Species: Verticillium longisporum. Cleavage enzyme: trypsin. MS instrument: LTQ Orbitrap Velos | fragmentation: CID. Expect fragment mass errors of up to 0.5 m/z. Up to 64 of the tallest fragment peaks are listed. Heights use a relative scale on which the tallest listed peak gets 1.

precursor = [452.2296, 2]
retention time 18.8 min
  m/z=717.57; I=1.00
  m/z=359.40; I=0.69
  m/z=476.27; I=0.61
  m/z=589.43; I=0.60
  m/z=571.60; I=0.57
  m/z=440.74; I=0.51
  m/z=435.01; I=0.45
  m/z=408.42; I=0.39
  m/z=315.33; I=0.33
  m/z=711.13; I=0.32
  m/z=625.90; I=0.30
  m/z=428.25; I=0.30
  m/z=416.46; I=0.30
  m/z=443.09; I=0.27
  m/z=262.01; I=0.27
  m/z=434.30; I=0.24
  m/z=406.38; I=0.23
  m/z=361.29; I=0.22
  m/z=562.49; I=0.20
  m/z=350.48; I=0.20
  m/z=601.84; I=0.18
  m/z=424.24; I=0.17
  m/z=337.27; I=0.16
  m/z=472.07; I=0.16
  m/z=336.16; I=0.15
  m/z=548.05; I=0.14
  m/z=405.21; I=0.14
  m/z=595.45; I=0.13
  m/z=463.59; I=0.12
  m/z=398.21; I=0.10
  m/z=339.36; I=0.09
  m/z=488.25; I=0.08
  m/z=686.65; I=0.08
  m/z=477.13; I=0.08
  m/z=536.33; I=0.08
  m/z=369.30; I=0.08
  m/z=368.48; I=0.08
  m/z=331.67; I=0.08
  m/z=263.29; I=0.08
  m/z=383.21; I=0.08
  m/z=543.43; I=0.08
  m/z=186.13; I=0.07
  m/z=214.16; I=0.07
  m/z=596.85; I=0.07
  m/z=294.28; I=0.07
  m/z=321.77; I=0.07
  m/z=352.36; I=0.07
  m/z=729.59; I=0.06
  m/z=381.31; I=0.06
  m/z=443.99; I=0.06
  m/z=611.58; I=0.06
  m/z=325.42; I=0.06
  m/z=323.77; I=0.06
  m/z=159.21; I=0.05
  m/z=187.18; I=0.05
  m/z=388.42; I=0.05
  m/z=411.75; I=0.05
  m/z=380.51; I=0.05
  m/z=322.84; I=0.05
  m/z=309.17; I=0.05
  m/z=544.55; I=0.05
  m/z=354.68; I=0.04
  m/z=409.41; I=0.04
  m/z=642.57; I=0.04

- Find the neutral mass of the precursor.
  Neutral mass: 902.445 Da; formula: (m/z − 1.00728) × 2.

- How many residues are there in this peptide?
  8 residues.

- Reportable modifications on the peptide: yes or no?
  Negative.

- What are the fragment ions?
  {"a2+": 159.21, "b2+": 187.18, "b3+": 315.33, "y6++": 359.40, "y3+": 361.29, "b4+": 428.25, "y4+": 476.27, "y4+ M+1": 477.13, "b5+": 543.43, "y5+": 589.43, "y6+": 717.57}

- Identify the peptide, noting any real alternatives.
  1. GEQLDVSR: confident, 99%